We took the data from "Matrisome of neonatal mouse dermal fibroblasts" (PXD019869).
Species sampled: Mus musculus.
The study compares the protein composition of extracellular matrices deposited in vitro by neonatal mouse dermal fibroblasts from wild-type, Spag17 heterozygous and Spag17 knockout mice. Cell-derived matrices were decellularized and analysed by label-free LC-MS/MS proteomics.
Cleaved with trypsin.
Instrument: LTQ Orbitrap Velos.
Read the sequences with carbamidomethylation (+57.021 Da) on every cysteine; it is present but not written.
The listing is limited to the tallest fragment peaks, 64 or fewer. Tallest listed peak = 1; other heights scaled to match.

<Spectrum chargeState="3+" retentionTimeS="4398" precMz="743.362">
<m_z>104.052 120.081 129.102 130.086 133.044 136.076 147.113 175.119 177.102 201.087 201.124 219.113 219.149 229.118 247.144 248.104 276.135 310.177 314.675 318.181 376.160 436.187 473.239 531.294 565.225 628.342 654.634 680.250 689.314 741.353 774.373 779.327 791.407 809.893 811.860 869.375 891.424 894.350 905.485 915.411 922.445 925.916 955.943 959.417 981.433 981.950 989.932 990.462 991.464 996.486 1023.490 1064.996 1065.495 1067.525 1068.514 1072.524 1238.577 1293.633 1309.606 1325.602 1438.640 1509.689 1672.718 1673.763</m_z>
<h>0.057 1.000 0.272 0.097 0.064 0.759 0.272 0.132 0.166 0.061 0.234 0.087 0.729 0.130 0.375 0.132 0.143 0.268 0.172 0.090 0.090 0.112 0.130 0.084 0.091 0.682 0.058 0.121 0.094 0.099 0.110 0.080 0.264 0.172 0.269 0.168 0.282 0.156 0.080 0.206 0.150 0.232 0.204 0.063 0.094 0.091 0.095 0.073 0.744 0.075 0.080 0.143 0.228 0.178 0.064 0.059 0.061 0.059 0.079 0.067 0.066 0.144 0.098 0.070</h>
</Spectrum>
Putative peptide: VFAEYASFRLEPESEYYK, probability 0.90
Chemical formula: C105H146N22O32; Calculated monoisotopic mass: 2227.0474 Da; Explained intensity: 52%; Bonds covered: 10 of 17; Residues the ladder does not order: S7-E13, S14-E15
Identified fragments: 120.081 imm. F, 129.102 y_1-H2O, 130.086 y_1-NH3, 136.076 imm. Y, 147.113 y_1, 201.087 AE internal, 219.113 FA internal, 219.149 a_2, 247.144 b_2, 310.177 y_2, 318.181 b_3, 473.239 y_3, 689.314 y_5, 774.373 y_12^2, 809.893 y_13^2, 891.424 y_14^2, 955.943 y_15^2, 991.464 y_16^2, 1064.996 y_17^2, 1065.495 y_17^2 isotope